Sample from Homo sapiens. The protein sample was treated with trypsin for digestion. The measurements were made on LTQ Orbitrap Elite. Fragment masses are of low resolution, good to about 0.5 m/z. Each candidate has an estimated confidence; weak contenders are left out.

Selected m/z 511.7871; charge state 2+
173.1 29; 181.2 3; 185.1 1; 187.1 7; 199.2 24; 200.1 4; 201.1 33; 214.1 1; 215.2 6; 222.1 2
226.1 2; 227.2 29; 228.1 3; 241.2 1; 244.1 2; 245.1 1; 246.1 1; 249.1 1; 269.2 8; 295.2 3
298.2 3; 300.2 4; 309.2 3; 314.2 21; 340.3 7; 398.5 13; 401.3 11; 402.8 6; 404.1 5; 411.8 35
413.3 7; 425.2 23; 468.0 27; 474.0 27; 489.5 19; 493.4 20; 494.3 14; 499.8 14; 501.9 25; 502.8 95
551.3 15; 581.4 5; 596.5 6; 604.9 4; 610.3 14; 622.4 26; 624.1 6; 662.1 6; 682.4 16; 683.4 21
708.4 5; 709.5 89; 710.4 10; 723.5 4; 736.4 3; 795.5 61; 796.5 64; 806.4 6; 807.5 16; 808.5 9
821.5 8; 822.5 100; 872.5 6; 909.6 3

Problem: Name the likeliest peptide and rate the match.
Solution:
1. SLLSAEEAAK(+4) (confidence 0.99)

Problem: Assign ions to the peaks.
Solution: 822.5 [y(8)], 502.8 [prec-18(2+)], 709.5 [y(7)], 411.8 [y(8)(2+)], 201.1 [b(2)], 173.1 [a(2)], 622.4 [y(6)], 314.2 [b(3)], 551.3 [y(5)], 401.3 [b(4)], 710.4 [y(7) iso1], 872.5 [b(9)], 222.1 [y(2)]

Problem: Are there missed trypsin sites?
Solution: Missed sites: 0.

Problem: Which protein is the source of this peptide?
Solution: Staphylococcal nuclease domain-containing protein 1 (SND1, Q7KZF4), residues 642 to 651.

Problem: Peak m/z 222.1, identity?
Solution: m/z 222.1 is due to y(2), that is, the last 2 residues (AK), charge 1+.